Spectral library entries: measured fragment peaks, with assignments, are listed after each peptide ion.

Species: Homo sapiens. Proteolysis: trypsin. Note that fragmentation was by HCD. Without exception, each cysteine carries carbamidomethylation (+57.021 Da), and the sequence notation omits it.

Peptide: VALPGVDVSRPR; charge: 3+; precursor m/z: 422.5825
101.07/18
102.06/21
104.05/14
110.07/41
112.09/31 "immonium R-NH3"
115.09/18
116.07/15
120.08/68
127.09/20
129.10/84
130.06/15
130.09/26
136.08/72
143.12/81 "a(2)"
147.11/38
149.02/15
155.08/64
157.11/18 "y(1)-H2O"
157.13/15
158.09/25 "y(1)-NH3"
159.09/13
171.11/64 "b(2)"
173.13/31
175.09/46
175.12/100 "y(1)"
197.13/17
201.12/22
204.13/17
215.14/23
254.15/13 "int(PGV)"
255.14/24 "y(2)-NH3"
272.17/23 "y(2)"
307.69/31 "y(5)++"
369.18/15 "int(PGVD)"
404.23/15
405.26/19
433.26/17
443.25/22 "y(8)++"
491.77/25 "y(9)++"
519.25/13
Reliability: secure

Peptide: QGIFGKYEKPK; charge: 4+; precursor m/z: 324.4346
102.06/6 "immonium E"
110.07/6
120.08/100 "immonium F"
129.10/77 "y(1)-H2O"
130.09/7 "y(1)-NH3"
136.08/28 "immonium Y"
137.10/8
137.12/14
143.12/22
147.11/11 "y(1)"
155.13/11
168.08/11 "b(2)-H2O"
169.06/6 "b(2)-NH3"
185.13/8
186.12/15 "int(GK)"
226.15/10 "y(2)-H2O"
242.15/17 "y(4)-H2O++"
244.17/25 "y(2)"
254.15/9
263.17/8
266.16/7
272.17/11
280.20/7
281.16/9 "b(3)-H2O"
283.83/9 "y(7)+++"
320.18/9 "prec-NH3++++"
332.86/8 "y(8)+++"
355.23/14 "y(3)-NH3"
372.22/8
385.23/7
407.23/9
425.25/23 "y(7)++"
428.77/41
498.78/23 "y(8)++"
501.31/6 "y(4)"
518.26/7 "int(YEKP)"
573.37/9
577.34/7
664.37/24 "y(5)"
702.42/10
Reliability: secure